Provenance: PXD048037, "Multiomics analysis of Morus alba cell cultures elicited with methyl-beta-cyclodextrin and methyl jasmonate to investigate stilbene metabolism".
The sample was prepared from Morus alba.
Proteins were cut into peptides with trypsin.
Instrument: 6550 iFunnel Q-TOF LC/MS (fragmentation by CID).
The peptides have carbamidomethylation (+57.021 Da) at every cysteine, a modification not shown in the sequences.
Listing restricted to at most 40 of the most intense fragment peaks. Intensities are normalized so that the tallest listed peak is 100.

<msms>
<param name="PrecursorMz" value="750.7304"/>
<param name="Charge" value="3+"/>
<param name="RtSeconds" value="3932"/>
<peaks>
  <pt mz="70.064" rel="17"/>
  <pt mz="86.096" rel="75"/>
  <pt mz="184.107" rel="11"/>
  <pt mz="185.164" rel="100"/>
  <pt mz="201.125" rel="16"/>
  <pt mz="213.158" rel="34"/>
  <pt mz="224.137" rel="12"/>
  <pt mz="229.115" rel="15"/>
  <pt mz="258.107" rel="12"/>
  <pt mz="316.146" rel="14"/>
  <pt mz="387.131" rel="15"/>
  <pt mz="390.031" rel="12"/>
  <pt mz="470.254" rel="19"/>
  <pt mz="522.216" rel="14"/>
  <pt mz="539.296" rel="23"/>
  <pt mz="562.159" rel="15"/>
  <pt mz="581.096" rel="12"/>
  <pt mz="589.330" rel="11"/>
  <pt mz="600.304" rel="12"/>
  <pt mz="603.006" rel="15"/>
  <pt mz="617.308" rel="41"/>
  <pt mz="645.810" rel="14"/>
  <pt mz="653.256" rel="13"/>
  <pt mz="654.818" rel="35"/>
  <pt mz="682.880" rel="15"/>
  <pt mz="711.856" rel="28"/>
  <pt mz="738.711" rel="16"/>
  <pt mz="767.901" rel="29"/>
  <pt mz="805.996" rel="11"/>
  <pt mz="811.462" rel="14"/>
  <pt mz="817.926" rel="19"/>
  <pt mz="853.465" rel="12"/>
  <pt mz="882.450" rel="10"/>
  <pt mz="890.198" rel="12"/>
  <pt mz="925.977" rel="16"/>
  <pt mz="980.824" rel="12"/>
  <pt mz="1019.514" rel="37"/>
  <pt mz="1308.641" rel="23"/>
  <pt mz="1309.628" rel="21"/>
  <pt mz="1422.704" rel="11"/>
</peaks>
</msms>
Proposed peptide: LVSTSEVILPNS(+27.99)ENTVGGHLR
ID confidence: 0.40
Also possible: something else (prob. 0.60)
Observed mass: 2249.169 Da
Explained peaks:
| m/z | ion |
|---|---|
| 70.06 | imm P |
| 86.10 | imm L/I |
| 185.16 | a2 |
| 201.13 | int TV |
| 213.16 | b2 |
| 470.25 | b5-H2O |
| 539.30 | y5 |
| 617.31 | b6 |
| 645.81 | y12-H2O 2+ |
| 654.82 | y12 2+ |
| 767.90 | y14 2+ |
| 811.46 | b8-H2O |
| 853.47 | y8 |
| 1019.51 | y19 2+ |
| 1308.64 | y12 |